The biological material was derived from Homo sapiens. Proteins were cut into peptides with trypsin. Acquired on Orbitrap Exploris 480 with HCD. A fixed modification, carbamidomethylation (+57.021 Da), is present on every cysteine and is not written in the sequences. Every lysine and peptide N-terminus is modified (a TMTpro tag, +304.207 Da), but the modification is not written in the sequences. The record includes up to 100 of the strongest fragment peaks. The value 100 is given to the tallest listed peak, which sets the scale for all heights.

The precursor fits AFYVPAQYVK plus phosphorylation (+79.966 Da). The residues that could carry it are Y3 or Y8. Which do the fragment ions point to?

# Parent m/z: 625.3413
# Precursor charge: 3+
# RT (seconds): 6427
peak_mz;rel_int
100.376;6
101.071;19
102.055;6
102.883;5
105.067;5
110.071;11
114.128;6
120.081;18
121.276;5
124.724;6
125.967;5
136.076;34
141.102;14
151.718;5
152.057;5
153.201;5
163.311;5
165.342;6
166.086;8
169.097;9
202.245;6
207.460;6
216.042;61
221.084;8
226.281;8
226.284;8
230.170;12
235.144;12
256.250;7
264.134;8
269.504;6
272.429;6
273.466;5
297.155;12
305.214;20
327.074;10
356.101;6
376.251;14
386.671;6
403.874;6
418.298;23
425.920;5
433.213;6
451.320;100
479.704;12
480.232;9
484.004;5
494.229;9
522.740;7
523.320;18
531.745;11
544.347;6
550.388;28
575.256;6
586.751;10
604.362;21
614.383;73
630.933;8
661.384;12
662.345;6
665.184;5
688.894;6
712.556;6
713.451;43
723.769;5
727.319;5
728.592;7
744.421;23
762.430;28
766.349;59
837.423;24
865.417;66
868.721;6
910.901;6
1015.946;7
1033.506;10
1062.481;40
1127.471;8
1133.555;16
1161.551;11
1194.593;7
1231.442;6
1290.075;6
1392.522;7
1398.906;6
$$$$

Y3 accounts for y3 at 713.451, b3 at 766.349 and b4 at 865.417, which Y8 cannot do. The site is Y3, and the peptide is written AFY[Phospho]VPAQYVK.

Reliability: confident
Peak identities: 101.071: Imm-Q, 120.081: Imm-F, 136.076: Imm-Y, 216.042: Imm-Y(ph), 297.155: internal PAQ, 305.214: whole tag, 376.251: b1, 451.320: y1, 523.320: b2, 550.388: y2, 713.451: y3, 766.349: b3, 837.423: a4, 865.417: b4, 1033.506: b6